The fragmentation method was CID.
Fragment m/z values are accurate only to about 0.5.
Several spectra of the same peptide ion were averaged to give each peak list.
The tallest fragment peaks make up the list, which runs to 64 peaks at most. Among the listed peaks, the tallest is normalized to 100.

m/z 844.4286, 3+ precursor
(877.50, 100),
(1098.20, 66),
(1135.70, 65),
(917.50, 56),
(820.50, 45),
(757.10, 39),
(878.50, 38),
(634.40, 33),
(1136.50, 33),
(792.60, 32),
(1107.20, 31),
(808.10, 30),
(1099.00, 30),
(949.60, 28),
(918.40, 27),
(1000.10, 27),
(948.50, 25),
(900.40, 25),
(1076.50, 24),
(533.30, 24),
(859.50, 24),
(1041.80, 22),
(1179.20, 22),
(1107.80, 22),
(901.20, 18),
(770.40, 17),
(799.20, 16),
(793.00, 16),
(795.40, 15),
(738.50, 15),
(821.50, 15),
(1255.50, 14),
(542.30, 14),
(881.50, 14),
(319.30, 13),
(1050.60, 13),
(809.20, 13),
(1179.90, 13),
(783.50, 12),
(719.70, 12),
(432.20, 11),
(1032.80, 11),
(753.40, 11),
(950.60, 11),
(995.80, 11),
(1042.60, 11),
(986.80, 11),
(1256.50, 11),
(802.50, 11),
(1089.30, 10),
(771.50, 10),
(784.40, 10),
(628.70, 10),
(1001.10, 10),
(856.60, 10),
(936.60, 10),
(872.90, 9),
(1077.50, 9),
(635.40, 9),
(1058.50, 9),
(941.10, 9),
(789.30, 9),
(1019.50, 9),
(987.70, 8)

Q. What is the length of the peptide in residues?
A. Its length is 24 residues.

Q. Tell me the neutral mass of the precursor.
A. 2530.264 Da, calculated as (m/z − 1.00728) × 3.

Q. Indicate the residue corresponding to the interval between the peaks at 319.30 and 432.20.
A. Delta = 112.90; match: leucine or isoleucine (L/I) (residue mass 113.08).

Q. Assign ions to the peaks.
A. y3 +GSR (319.30), y4 +L (432.20), y5 +T (533.30), y6 +T (634.40), y7 +W (820.50), y8 +G (877.50), y9 +A (948.50), y10 +A (1019.50), y11 +G (1076.50), y16++ (808.10), y17++ +M[Oxidation] (881.50), y19++ +DL (995.80), b5 (542.30), b7 +DL (770.40), b8 +M[Oxidation] (917.50), b14++ (757.10), b15++ +A (792.60), b17++ +AG (856.60), b18++ +W (949.60), b19++ +T (1000.10), b20++ +T (1050.60), b21++ +L (1107.20), b22++ +G (1135.70), b23++ +S (1179.20), y7-H2O (802.50), y8-H2O (859.50), b7-NH3 (753.40), b8-NH3 (900.40), b15-H2O++ (783.50), b21-H2O++ (1098.20), y6 iso1 (635.40), b7 iso1 (771.50), y7 iso1 (821.50), y8 iso1 (878.50), b8 iso1 (918.40), y11 iso1 (1077.50)

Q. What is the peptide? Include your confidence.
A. GAINWDLM[Oxidation]PQISIGAAGWTTLGSR
Est. probability: 99%
Other candidates: none

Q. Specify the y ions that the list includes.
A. y3, y4, y5, y6, y7, y8, y9, y10, y11, y16, y17 and y19.

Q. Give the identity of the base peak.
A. What appears at m/z 877.50 is y8, namely the last 8 residues (GWTTLGSR), charge 1+.

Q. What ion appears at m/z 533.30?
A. Identity of m/z 533.30: y5 - the last 5 residues (TLGSR), charge 1+.